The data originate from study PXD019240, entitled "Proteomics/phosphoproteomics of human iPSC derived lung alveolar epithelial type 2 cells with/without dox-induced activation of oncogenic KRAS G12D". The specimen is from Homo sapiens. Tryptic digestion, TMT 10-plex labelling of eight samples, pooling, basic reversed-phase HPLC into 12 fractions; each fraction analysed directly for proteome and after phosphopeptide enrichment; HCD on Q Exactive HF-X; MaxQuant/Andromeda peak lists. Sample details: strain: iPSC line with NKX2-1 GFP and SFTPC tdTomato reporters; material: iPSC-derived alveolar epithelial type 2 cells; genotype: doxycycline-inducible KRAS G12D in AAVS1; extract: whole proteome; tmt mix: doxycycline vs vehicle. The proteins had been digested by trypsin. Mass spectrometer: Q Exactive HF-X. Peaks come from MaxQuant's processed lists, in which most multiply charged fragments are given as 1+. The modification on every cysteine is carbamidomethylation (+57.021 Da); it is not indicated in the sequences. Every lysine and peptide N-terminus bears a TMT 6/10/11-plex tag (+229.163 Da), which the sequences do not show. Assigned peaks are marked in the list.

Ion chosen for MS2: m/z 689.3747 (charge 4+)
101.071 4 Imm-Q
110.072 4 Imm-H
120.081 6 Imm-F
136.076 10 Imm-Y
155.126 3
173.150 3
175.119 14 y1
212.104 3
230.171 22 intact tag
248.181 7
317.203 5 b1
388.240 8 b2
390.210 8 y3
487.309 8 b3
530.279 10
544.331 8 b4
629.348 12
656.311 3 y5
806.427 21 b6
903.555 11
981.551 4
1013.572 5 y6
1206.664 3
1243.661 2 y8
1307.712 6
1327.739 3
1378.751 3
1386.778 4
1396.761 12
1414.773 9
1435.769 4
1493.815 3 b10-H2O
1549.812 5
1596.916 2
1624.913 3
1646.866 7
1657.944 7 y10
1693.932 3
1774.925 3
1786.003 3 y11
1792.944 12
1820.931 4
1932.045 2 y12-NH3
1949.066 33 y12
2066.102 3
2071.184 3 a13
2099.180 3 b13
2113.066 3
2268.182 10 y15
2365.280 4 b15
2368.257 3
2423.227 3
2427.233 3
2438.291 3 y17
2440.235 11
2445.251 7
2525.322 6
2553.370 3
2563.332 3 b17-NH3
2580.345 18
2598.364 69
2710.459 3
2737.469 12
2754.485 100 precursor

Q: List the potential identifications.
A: SAVGFDYQGKTEKHESQR
Certainty: 0.99

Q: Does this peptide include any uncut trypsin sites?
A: 2 altogether: after K10 and K13.

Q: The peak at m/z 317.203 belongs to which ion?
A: The annotation at m/z 317.203 is b1, which stands for the first residue (S), charge 1+.